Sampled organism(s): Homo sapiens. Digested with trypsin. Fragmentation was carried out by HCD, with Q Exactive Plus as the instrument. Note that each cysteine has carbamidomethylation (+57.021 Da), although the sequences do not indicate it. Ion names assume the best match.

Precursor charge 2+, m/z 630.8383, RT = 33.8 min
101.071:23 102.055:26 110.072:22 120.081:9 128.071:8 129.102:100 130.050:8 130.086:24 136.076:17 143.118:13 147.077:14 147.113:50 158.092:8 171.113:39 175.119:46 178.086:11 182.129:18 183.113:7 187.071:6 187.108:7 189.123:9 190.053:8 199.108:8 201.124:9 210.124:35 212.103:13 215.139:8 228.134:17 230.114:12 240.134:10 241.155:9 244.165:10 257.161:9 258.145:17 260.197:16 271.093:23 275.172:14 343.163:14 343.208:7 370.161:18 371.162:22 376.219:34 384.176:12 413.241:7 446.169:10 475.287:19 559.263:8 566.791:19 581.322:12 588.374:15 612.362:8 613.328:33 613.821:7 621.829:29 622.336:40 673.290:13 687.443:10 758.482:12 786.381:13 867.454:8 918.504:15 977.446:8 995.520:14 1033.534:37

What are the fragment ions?
147.113 y1 +K | 275.172 y2 +Q | 376.219 y3 +T | 475.287 y4 +V | 588.374 y5 +I | 687.443 y6 +V | 758.482 y7 +A | 918.504 y8 +C | 1033.534 y9 +D | 581.322 y10^2 +K | 228.134 b2 +(+42.01)-GK | 343.163 b3 +D | 673.290 b6 +CAV | 786.381 b7 +I | 129.102 y1-H2O | 130.086 y1-NH3 | 257.161 y2-H2O | 258.145 y2-NH3 | 210.124 b2-H2O | 867.454 b8-H2O | 621.829 prec-H2O^2 | 446.169 DCAV internal | 101.071 imm Q | 622.336 prec-H2O^2+i

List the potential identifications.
{"(+42.01)-GKDCAVIVTQK": 0.90}

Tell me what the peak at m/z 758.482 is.
At m/z 758.482 the ion is y7, which denotes the last 7 residues (AVIVTQK), charge 1+.

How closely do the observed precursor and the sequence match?
The computed m/z is 630.8345; the error is therefore +6.1 ppm.